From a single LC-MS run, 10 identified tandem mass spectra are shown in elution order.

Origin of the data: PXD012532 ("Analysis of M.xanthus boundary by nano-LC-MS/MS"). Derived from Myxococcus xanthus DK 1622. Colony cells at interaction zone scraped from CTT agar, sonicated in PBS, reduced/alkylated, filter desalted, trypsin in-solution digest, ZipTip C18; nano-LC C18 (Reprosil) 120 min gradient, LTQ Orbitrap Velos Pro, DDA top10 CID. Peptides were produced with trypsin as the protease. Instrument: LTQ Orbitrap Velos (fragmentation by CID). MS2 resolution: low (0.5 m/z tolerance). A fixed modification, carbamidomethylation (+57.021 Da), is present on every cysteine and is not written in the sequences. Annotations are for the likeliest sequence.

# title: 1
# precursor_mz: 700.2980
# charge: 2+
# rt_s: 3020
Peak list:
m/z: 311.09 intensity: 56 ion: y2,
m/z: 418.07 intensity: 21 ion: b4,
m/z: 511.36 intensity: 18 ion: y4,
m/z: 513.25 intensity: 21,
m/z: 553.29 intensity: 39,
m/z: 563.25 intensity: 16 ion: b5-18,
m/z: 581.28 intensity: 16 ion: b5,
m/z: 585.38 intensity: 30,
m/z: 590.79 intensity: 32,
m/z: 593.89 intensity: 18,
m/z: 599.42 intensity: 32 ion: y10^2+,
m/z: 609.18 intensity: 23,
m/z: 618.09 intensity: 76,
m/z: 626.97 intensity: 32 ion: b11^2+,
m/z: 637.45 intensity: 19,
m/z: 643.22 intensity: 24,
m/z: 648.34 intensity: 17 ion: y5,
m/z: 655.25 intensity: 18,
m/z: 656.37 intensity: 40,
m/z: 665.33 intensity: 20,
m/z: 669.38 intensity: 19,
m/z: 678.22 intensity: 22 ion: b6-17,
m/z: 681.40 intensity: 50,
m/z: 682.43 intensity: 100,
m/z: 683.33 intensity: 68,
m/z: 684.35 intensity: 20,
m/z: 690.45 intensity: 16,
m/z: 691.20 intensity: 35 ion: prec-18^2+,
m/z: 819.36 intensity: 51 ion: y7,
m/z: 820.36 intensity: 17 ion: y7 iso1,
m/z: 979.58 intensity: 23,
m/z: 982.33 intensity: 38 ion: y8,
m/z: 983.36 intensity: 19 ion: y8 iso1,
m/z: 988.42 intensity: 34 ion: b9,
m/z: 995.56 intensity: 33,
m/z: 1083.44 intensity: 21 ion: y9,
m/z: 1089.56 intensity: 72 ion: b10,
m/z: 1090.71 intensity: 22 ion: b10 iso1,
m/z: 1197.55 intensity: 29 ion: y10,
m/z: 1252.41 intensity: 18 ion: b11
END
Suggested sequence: AMNTYNGHVTYE, probability 99%
Protein: Alanine dehydrogenase (ald, Q1D4V2) | Residues: 343-354 | Order taken from the database: A1-M2, N6-G7

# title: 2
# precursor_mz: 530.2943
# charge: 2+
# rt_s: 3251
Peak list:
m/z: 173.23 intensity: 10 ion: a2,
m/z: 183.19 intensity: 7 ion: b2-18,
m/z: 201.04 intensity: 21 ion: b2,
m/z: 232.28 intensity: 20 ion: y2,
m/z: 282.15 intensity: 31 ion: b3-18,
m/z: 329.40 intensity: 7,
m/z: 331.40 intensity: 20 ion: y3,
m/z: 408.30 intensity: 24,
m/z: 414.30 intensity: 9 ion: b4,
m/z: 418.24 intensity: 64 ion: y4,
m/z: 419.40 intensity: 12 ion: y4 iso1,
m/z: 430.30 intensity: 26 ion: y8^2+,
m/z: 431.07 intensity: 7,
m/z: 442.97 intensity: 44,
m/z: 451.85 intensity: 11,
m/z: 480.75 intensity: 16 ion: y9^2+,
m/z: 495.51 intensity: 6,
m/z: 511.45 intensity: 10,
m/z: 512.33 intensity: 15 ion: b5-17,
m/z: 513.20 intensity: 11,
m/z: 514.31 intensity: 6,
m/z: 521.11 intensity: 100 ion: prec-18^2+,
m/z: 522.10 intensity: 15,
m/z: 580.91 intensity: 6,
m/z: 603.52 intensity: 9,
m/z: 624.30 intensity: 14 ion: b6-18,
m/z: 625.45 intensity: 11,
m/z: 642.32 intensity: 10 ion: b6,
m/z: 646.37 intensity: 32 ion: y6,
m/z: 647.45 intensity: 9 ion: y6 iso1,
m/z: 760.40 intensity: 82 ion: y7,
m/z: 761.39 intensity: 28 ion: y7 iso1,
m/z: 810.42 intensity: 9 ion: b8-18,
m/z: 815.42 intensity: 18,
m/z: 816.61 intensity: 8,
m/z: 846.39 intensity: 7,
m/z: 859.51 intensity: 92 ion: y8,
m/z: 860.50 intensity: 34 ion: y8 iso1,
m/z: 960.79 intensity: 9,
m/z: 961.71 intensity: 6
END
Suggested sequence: VTVNDLSVGR, probability 99%
Protein: Alkyl hydroperoxide reductase C (ahpC, Q1DC07) | Residues: 138-147 | Order taken from the database: D5-L6, G9-R10

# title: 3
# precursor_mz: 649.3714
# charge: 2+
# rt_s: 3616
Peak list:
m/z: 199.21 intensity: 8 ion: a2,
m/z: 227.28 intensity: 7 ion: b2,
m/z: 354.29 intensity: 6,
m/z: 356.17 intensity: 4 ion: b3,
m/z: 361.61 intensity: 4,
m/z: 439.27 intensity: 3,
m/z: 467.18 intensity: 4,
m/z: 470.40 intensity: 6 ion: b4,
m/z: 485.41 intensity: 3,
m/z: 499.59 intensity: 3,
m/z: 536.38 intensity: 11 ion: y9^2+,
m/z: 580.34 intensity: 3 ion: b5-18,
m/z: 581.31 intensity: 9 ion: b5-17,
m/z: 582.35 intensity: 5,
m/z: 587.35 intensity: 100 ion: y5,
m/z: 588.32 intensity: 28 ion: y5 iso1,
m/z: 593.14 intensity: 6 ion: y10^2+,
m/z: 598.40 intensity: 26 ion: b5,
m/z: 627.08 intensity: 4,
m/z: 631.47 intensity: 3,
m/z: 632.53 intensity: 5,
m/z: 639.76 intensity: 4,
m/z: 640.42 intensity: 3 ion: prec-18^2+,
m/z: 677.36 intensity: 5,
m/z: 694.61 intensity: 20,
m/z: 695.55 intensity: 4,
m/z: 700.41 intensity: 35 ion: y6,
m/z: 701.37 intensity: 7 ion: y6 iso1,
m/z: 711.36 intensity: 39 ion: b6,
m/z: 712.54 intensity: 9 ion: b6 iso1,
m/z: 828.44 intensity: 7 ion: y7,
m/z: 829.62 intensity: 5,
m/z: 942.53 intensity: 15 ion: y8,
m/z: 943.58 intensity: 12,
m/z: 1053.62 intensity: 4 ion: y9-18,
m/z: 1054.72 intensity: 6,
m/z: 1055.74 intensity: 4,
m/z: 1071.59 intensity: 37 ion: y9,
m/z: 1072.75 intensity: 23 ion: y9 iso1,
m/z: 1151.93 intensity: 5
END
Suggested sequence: IIENQIPETLK, probability 99%
Protein: SCP-2 sterol transfer family protein (MXAN_2963, Q1D851) | Residues: 6-16 | Order taken from the database: P7-K11

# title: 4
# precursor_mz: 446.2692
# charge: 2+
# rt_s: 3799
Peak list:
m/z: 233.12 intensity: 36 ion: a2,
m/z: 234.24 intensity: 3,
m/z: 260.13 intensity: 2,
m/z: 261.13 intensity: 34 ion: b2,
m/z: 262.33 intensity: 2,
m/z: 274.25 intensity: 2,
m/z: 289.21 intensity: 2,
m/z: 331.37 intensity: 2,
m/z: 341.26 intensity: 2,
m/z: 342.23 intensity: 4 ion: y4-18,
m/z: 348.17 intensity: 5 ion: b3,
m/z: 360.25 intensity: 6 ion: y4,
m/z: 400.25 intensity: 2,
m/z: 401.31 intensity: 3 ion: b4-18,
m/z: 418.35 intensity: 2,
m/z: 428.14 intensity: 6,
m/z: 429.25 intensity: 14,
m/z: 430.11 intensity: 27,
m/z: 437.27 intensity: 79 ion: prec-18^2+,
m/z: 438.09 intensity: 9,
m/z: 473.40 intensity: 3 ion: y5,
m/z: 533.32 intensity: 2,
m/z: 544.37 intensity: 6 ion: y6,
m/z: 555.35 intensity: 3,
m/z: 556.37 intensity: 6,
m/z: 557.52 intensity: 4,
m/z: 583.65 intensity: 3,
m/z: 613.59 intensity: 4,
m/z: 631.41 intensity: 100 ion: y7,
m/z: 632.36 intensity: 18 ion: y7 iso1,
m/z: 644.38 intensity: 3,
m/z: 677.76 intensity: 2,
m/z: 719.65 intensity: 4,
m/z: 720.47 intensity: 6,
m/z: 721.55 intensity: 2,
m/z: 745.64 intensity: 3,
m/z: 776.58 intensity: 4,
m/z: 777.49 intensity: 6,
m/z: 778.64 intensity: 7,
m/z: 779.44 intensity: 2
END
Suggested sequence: LFSALGGVK, probability 99%
Protein: Transporter (MXAN_6976, Q1CWY2) | Residues: 101-109 | Order taken from the database: L1-F2, G6-K9

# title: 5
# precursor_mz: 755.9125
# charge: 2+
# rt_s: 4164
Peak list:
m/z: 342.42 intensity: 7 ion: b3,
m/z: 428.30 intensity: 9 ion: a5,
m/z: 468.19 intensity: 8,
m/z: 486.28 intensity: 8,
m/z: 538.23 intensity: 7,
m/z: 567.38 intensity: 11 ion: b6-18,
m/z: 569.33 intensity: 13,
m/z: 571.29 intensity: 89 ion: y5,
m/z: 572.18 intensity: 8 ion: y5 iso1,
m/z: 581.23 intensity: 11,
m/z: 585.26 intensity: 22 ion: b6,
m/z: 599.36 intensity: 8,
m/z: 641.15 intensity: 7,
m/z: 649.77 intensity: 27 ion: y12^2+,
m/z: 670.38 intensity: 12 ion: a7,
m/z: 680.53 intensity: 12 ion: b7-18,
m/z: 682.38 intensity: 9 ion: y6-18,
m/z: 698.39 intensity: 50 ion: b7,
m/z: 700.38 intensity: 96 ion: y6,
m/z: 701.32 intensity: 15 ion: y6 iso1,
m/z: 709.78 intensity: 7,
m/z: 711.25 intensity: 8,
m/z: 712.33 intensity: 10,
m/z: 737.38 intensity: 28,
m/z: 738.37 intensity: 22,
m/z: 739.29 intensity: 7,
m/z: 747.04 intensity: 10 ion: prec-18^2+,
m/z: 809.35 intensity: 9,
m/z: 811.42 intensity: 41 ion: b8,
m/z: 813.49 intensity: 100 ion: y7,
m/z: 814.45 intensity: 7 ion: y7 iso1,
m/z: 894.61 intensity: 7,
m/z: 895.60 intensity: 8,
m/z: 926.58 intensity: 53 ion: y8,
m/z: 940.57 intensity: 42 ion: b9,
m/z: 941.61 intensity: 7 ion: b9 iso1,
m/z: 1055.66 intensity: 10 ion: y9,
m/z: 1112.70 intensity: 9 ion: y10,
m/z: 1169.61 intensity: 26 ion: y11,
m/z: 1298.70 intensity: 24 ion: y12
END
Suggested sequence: LVEGGEIIEPLGER, probability 99%
Protein: DNA-directed RNA polymerase subunit beta' (rpoC, Q1D7U2) | Residues: 816-829 | Order taken from the database: L1-V2, P10-R14

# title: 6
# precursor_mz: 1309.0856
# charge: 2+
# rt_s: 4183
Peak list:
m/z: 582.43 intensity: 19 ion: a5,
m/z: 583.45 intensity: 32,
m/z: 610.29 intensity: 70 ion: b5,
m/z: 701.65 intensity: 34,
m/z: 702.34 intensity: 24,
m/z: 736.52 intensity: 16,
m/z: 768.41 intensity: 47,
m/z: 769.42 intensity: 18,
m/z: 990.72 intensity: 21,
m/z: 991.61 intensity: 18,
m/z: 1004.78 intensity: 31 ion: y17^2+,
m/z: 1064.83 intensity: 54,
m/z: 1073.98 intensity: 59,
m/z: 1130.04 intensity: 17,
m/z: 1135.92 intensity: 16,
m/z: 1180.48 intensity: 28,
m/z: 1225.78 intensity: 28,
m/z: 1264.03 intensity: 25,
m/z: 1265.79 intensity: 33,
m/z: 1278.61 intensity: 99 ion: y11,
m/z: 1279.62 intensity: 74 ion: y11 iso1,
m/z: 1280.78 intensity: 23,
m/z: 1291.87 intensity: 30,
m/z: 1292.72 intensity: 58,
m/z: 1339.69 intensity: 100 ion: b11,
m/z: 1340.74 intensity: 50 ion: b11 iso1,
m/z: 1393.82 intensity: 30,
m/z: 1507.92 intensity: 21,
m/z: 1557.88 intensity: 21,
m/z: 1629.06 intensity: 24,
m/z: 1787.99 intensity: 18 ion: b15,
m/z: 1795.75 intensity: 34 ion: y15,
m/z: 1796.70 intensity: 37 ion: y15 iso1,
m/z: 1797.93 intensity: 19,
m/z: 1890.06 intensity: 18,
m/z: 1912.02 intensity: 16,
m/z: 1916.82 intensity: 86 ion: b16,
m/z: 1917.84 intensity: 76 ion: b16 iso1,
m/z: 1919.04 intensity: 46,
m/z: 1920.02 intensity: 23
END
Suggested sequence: FLVIHPDECIDCGACEPVCPTK, probability 90%
Protein: Ferredoxin (MXAN_3051, Q1D7W4) | Residues: 32-53 | Order taken from the database: F1-H5, P6-D7, E8-D11, C12-C15, P17-K22

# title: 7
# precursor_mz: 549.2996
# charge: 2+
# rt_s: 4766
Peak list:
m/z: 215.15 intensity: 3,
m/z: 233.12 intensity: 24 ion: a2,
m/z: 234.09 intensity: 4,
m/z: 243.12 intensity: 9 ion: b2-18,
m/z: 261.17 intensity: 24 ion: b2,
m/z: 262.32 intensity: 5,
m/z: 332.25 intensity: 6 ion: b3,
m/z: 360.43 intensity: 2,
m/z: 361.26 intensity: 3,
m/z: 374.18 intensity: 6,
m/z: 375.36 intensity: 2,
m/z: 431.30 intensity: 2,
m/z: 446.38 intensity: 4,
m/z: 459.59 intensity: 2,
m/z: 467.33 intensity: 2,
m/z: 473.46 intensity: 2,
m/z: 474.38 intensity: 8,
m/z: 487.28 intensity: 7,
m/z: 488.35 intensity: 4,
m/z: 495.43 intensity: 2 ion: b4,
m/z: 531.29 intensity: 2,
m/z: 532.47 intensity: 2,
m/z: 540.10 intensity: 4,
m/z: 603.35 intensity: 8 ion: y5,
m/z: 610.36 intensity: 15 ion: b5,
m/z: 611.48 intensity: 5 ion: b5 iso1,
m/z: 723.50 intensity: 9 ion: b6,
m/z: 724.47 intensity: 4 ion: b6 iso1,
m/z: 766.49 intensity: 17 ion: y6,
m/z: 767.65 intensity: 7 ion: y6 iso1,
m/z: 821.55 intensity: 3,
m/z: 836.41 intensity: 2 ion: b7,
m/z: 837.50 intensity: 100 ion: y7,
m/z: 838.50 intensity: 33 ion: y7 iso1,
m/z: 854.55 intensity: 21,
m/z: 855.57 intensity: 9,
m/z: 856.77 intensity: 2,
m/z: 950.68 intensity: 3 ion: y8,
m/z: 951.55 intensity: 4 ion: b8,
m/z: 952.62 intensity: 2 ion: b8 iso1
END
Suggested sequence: FLAYDLIDK, probability 99%
Order taken from the database: none

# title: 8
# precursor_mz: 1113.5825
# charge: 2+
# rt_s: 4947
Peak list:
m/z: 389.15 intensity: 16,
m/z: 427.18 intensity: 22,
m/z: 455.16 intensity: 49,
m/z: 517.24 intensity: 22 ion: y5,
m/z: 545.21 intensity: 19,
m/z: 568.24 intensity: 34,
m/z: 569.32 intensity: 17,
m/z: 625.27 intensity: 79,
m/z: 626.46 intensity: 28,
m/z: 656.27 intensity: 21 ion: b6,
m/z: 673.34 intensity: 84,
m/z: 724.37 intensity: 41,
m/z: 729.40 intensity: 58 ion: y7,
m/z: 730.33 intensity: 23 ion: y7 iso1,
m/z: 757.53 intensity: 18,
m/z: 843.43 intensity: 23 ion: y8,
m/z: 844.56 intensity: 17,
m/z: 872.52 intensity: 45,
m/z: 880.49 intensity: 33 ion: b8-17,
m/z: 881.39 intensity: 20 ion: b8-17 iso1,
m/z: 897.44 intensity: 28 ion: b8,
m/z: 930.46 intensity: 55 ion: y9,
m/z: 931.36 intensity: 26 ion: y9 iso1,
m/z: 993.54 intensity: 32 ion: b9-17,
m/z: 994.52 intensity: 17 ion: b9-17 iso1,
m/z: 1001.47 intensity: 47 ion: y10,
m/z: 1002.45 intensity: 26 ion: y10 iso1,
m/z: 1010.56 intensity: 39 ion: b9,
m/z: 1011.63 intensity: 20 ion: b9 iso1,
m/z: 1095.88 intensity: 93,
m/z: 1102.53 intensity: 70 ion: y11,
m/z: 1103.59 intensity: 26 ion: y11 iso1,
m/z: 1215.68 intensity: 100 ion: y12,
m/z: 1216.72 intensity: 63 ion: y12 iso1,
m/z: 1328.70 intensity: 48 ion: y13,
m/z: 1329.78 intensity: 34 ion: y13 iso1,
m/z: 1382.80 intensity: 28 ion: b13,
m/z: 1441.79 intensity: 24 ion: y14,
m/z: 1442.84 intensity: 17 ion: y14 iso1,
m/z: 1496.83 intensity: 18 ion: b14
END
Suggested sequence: IGLEENQLIITASNPDLGEAK picked at isotope +1, probability 90%
Protein: Beta sliding clamp (dnaN, Q1DFQ6) | Residues: 285-305 | Order taken from the database: I1-N6, P15-D16, L17-K21

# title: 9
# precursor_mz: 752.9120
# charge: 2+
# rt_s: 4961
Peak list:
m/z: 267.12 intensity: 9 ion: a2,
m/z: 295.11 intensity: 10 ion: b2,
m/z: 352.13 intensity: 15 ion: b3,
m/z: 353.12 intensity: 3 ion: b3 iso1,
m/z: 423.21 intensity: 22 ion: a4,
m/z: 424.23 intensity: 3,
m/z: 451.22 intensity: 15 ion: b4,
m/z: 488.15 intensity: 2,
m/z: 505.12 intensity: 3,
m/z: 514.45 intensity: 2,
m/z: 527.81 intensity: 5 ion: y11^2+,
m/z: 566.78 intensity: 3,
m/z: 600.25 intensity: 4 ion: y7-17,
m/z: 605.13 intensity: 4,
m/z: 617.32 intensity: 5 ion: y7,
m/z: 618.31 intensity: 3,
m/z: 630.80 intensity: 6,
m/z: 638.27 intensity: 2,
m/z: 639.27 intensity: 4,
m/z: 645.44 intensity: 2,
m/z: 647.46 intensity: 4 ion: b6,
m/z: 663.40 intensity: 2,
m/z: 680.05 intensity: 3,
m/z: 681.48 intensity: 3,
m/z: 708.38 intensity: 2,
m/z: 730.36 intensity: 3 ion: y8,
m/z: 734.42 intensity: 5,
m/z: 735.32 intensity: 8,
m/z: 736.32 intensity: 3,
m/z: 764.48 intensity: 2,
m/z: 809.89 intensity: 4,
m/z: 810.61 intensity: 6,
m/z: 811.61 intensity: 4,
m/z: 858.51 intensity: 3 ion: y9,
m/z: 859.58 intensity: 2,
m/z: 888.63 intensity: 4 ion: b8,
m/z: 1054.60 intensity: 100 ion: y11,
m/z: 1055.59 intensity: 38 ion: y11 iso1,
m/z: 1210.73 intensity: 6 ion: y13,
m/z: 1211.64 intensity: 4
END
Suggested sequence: FFGVPVQIGAGGVEK, probability 90%
Protein: Malate dehydrogenase (mdh, Q6ZZC6) | Residues: 270-284 | Order taken from the database: P5-V6, G9-K15

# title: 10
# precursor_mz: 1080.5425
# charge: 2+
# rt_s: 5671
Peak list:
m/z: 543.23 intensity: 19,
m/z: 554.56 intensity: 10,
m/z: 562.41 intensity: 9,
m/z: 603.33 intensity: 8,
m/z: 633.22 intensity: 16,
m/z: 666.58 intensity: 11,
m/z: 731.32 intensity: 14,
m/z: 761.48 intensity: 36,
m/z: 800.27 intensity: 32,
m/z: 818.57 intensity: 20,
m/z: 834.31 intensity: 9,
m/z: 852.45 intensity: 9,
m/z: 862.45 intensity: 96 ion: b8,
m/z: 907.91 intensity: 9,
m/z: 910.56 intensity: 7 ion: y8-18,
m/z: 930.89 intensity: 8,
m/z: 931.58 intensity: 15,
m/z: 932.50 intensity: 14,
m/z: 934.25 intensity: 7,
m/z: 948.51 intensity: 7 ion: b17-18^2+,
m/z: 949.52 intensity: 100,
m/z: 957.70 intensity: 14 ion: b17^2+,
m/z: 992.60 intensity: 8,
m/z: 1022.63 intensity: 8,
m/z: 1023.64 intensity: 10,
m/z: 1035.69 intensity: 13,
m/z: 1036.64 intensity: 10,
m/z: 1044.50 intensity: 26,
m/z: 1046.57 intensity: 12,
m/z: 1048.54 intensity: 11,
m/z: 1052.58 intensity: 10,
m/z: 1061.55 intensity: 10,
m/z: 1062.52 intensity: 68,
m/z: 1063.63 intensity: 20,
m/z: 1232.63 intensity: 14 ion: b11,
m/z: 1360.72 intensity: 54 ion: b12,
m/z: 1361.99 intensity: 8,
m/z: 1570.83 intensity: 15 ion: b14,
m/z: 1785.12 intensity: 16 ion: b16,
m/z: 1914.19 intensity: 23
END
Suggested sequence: MACSALIDKLEQPITLEPM, probability 90%
Protein: succinate dehydrogenase (sdhB, Q1D6J0) | Residues: 89-107 | Order taken from the database: M1-D8, K9-E11, P13-I14, T15-L16, P18-M19